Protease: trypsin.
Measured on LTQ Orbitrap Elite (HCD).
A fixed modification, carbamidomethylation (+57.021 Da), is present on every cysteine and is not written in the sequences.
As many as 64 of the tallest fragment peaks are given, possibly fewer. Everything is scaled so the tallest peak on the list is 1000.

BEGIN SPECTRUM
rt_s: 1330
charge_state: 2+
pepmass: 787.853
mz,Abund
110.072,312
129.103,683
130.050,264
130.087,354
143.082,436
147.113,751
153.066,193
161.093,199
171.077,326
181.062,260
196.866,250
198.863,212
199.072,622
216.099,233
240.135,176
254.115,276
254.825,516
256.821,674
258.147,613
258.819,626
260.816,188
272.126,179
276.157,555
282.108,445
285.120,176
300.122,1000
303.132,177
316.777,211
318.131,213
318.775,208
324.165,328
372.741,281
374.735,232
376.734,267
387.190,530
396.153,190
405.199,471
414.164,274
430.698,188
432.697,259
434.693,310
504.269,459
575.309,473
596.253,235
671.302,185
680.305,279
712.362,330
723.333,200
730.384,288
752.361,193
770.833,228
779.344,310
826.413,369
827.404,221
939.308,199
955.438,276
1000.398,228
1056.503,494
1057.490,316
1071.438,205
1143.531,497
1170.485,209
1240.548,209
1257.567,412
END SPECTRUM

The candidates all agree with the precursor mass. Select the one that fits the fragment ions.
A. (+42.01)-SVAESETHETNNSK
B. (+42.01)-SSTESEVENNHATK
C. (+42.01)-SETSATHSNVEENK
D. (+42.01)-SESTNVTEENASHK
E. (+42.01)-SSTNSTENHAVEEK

Candidate E. How many b and y ions does each candidate match? 3 for A, 5 for B, 4 for C, 3 for D and 16 for E.

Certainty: 99%
Identified fragments: imm(H) 110.07, y1-18 129.10, b1 130.05, y1-17 130.09, y1 147.11, b2-18 199.07, TN internal 216.10, y2-18 258.15, y2 276.16, STN-18 internal 285.12, b3-18 300.12, STN internal 303.13, b3 318.13, y3-18 387.19, y3 405.20, b4-18 414.16, y4 504.27, y5 575.31, y12-17^2+ 671.30, y6 712.36, y13^2+ 723.33, precursor-17^2+ 779.34, y7 826.41, y8 955.44, b9 1000.40, y9 1056.50, b10 1071.44, y10 1143.53, y11-17 1240.55, y11 1257.57